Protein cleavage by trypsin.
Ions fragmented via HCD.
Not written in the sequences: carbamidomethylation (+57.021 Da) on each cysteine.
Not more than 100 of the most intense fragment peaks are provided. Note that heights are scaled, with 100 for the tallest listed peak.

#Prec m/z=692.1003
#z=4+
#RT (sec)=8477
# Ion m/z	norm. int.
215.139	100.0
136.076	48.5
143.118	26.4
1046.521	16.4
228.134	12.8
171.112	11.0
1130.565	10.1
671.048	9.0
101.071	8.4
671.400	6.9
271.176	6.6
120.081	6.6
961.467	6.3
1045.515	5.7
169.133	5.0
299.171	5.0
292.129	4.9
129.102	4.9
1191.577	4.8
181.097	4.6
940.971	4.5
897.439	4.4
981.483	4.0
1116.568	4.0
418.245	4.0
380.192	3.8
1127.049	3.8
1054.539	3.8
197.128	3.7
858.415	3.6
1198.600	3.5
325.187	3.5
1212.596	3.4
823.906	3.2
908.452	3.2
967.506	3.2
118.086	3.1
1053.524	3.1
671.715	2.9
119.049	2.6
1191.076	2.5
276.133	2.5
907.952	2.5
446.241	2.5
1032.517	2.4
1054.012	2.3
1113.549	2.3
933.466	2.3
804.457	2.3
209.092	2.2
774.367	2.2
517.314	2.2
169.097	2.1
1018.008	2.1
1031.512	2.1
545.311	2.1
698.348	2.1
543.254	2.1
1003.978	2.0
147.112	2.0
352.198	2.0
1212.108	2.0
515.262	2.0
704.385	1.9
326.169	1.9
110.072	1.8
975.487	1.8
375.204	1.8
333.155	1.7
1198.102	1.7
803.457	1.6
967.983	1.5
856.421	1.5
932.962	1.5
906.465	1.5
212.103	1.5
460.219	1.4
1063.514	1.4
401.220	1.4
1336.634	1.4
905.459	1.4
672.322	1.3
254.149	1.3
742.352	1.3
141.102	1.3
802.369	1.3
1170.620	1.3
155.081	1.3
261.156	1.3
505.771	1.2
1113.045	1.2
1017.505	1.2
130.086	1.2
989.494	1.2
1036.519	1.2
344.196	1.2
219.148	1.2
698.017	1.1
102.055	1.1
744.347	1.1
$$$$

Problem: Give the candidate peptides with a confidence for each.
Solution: GLGAFVIDSDHLGHRAYAPGGPAYQPV
Chance of being right: 99%

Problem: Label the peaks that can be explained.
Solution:
118.086  y1
215.139  y2
171.112  b2
228.134  b3
299.171  b4
446.241  b5
545.311  b6
975.487  b10
905.459  b17^2+
940.971  b18^2+
989.494  b19^2+
1018.008  b20^2+
1046.521  b21^2+
698.017  b21^3+
1130.565  b23^2+
1212.108  b24^2+
197.128  y2-H2O
325.187  y3-H2O
326.169  y3-NH3
143.118  a2
271.176  a4
418.245  a5
517.314  a6
141.102  internal AP-CO
155.081  internal PG
169.097  internal AP
212.103  internal PGG
276.133  internal GAF
292.129  internal YQ
375.204  internal GAFV
380.192  internal PGGPA
460.219  internal PAYQ
543.254  internal PGGPAY
101.071  Imm-Q
110.072  Imm-H
120.081  Imm-F
136.076  Imm-Y
698.348  b21^3+ isotope

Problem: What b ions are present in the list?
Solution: b2, b3, b4, b5, b6, b10, b17, b18, b19, b20, b21, b23 and b24.

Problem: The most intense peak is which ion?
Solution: That's y2 at m/z 215.139, in other words the last 2 residues (PV), charge 1+.

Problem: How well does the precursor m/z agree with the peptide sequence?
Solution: Expected m/z 692.1003; deviation 0.0 ppm.

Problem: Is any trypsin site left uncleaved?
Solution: Yes, 1: after R15.